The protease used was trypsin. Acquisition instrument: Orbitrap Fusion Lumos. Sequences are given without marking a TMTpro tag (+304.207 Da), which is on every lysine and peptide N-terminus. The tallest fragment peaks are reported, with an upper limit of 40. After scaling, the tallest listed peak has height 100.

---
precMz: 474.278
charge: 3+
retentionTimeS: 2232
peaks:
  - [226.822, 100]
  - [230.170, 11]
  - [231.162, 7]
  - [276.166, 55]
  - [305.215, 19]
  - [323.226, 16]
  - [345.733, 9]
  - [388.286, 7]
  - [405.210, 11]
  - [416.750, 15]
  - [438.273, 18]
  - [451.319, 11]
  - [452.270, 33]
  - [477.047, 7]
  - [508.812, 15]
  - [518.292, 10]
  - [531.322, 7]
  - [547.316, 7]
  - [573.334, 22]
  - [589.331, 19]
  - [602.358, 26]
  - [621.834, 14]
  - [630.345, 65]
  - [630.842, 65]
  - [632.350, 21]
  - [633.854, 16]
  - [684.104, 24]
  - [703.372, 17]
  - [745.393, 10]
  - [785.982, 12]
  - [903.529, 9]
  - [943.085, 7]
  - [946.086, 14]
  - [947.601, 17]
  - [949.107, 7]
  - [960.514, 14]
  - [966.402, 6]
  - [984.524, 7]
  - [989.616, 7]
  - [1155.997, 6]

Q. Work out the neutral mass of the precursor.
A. Neutral mass: 1419.812 Da; formula: (m/z − 1.00728) × 3.

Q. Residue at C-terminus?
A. Residue: arginine (R).

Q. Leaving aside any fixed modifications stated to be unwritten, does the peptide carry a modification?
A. No, none.

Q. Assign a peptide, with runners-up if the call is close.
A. RSAVNAIETR
Estimated confidence: very strong

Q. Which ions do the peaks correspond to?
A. 231.162 [b1^2], 276.166 [y2], 305.215 [intact tag], 405.210 [y3], 416.750 [b5^2], 452.270 [b6^2], 508.812 [b7^2], 518.292 [y4], 531.322 [b2-17], 573.334 [b8^2], 589.331 [y5], 602.358 [b3-17], 703.372 [y6], 903.529 [b6], 960.514 [y9]

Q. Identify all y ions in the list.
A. y2, y3, y4, y5, y6 and y9.

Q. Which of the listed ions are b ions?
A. b1, b5, b6, b7 and b8.

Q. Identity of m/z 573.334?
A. The ion b8^2 gives the peak at m/z 573.334; it corresponds to the first 8 residues (RSAVNAIE), charge 2+.

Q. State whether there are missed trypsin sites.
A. Missed cleavages: 1; C-terminal to R1.